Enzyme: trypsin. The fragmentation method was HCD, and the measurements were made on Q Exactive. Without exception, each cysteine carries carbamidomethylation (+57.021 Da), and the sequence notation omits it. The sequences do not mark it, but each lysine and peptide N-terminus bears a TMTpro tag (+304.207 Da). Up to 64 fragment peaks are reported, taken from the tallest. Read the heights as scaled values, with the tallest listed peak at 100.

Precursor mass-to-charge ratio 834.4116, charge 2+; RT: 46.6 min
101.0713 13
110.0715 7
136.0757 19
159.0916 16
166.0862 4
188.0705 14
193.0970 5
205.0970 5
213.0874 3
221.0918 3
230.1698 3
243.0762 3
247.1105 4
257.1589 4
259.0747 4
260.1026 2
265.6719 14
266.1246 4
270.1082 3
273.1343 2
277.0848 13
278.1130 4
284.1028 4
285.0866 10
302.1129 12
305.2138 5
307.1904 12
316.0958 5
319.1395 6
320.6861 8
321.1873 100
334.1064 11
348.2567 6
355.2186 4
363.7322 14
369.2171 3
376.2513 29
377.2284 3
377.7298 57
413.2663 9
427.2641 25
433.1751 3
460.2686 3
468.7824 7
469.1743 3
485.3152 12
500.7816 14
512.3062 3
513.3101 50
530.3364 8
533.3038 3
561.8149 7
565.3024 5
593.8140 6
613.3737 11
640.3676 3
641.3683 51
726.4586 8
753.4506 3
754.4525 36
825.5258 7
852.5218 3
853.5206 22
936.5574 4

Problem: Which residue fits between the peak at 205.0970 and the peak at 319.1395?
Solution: Here the gap is 114.0425, a match for asparagine (N) with its residue mass of 114.0429.

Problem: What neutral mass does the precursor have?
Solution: 1666.809 Da, from (m/z − 1.00728) × 2.

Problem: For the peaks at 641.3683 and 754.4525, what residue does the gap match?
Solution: gap=113.0842; residue=leucine or isoleucine (L/I); residue mass=113.0841

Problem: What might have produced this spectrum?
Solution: AHQLVM[Oxidation]EGYNW
P(correct): 99%
Alternative assignments: none

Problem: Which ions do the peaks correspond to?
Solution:
101.0713: immonium Q
110.0715: immonium H
136.0757: immonium Y
159.0916: immonium W
193.0970: int. GY-CO
205.0970: y1
221.0918: int. GY
247.1105: int. VM[Oxidation]
259.0747: int. M[Oxidation]E-H2O
266.1246: int. HQ
277.0848: int. M[Oxidation]E
278.1130: int. YN
302.1129: y2-NH3
305.2138: intact tag
316.0958: int. M[Oxidation]EG-H2O
319.1395: y2
334.1064: int. M[Oxidation]EG
348.2567: a1
376.2513: b1
427.2641: b5++
433.1751: int. VM[Oxidation]EG
485.3152: a2
500.7816: b6++
513.3101: b2
565.3024: b7++
593.8140: b8++
613.3737: a3
641.3683: b3
726.4586: a4
754.4525: b4
825.5258: a5
853.5206: b5
936.5574: b6-CH4SO